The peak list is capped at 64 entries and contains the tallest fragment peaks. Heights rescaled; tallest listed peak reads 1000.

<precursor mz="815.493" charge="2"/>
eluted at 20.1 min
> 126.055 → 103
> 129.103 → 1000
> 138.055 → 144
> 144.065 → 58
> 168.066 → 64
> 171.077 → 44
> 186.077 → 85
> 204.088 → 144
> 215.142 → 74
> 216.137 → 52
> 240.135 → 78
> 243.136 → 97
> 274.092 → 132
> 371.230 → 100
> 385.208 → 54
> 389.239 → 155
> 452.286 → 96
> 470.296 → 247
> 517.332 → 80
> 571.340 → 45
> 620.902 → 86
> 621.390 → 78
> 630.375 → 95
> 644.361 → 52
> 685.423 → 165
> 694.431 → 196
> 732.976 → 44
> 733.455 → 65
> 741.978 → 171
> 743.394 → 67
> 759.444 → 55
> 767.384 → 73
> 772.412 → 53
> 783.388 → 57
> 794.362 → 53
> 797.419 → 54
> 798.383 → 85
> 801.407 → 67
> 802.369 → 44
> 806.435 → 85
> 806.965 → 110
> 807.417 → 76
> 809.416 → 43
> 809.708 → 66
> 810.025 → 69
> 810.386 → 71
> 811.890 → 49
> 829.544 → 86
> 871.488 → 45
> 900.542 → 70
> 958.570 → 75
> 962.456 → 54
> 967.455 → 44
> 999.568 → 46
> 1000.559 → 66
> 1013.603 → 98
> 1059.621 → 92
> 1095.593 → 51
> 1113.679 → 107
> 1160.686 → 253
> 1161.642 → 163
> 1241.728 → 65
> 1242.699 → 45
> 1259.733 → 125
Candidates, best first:
- LEKVTTEAKLKKLE (prob. 0.99)
Elemental formula: C73H132N18O23
Theoretical neutral mass: 1628.9713 Da
Protein: Myosin-9 (MYH9, P35579)
Species: Homo sapiens
Measured neutral mass: 1628.971 Da
Stretches of unproven order: L1-E2, T6-E7, A8-K9
Peak assignments: {"y3": 389.24, "y4": 517.33, "y7": 829.54, "y9": 1059.62, "y10": 1160.69, "y11": 1259.73, "y11²⁺": 630.38, "y12²⁺": 694.43, "b2": 243.14, "b3": 371.23, "b4": 470.30, "b5": 571.34, "b9": 1000.56, "b11": 1241.73, "b12²⁺": 685.42, "b13²⁺": 741.98, "b4-H2O": 452.29, "b13-NH3²⁺": 733.46, "a2": 215.14, "precursor-NH3²⁺": 806.97}

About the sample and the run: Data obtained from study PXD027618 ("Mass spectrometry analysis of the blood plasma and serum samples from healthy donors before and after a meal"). The sample was obtained from Homo sapiens. The sample: material: blood serum; clinical group: healthy; extract: endogenous peptides (below 10 kDa ultrafiltrate, C18 desalted). The workflow contained no protease digestion step. The measurements were made on Q Exactive HF.